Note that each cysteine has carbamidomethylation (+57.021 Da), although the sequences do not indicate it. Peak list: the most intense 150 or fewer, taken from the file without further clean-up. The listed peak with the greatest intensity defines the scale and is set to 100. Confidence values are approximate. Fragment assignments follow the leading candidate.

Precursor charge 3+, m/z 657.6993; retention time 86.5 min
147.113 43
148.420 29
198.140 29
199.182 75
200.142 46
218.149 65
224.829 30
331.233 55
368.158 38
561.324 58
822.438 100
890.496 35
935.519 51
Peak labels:
* 147.113 = y1 +K
* 218.149 = y2 +A
* 331.233 = y3 +I
* 561.324 = y5 +TE
* 822.438 = b7
* 935.519 = b8 +L
* 199.182 = a2
* 368.158 = internal TEH
First choice: ILTEHLDLFTNLTEIAK [45%] or ILTEHLDLFTNLTELAK [45%]
Mass alone cannot separate the I and L versions.

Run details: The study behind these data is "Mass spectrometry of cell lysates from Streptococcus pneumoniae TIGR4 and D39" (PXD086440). Species listed for the study: Streptococcus pneumoniae TIGR4 and Streptococcus pneumoniae D39. Enzyme: trypsin. Data were collected on Q Exactive HF.